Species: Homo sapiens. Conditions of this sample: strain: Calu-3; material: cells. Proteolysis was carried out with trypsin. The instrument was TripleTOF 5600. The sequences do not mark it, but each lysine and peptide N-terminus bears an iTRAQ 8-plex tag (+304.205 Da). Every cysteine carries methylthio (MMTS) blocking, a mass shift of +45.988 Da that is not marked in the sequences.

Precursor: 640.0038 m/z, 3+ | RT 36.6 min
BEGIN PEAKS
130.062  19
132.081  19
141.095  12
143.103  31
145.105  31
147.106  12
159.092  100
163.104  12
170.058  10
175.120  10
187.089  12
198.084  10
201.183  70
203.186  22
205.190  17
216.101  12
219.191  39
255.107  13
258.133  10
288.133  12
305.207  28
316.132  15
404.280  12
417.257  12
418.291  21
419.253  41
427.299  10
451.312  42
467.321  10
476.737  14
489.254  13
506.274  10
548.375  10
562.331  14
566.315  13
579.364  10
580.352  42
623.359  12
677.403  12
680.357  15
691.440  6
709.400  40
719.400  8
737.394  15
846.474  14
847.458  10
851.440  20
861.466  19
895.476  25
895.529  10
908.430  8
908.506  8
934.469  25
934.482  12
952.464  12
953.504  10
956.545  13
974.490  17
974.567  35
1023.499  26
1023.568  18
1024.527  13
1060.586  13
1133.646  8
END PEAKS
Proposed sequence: NFGGGNTAWEEK
Confidence in the match: 0.99
Lower-ranked matches: n/a
PTMs: only the fixed ones
Molecular formula: C71[13C]14H128N22[15N]2O26
Theoretical neutral mass: 1916.9842 Da
Precursor mass error: +2.8 ppm
Source protein: Protein disulfide isomerase CRELD2 (CRELD2, Q6UXH1)
Protein positions: 52-63
Order not fixed by the main ion series: N6-T7
Identified fragments: 159.09 -> Imm-W, 580.35 -> y2, 451.31 -> y1, 419.25 -> b1, 709.40 -> y3, 305.21 -> intact tag, 1023.50 -> b8, 934.47 -> b7-H2O, 895.48 -> y4, 737.39 -> b5, 680.36 -> b4, 566.32 -> b2, 952.46 -> b7